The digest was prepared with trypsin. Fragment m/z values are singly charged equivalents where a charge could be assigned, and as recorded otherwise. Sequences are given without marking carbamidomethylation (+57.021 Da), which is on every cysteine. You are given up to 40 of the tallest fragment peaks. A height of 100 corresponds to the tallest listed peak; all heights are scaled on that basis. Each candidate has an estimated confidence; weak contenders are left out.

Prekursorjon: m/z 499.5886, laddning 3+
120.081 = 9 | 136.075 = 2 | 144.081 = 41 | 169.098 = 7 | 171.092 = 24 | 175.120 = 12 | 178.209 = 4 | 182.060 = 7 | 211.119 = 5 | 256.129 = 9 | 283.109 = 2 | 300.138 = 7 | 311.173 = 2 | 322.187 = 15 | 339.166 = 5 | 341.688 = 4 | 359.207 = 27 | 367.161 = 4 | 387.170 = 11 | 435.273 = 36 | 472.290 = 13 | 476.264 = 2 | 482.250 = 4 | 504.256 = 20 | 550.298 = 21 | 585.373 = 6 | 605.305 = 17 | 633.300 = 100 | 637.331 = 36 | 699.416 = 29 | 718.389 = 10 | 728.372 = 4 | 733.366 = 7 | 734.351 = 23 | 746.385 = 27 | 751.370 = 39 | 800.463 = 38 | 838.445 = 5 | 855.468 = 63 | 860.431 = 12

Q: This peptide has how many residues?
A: 12 amino acid residues.

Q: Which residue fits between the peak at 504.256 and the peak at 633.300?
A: A difference of 129.044 is observed; it matches glutamate (E), residue mass 129.043.

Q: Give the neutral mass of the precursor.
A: 1495.744 Da, found by subtracting 1.00728 from the m/z and multiplying the difference by 3.

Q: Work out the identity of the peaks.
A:
- 175.12: y1 +R
- 322.19: y2 +F
- 435.27: y3 +L
- 550.30: y4 +D
- 637.33: y5 +S
- 751.37: y6 +N
- 504.26: b4
- 633.30: b5 +E
- 746.39: b6 +L
- 860.43: b7 +N
- 733.37: y6-H2O
- 734.35: y6-NH3
- 211.12: b2-NH3
- 728.37: b6-H2O
- 476.26: a4
- 605.31: a5
- 718.39: a6
- 120.08: immonium F

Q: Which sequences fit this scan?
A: ARFEELNSDLFR
Est. probability: 99%
Next best: none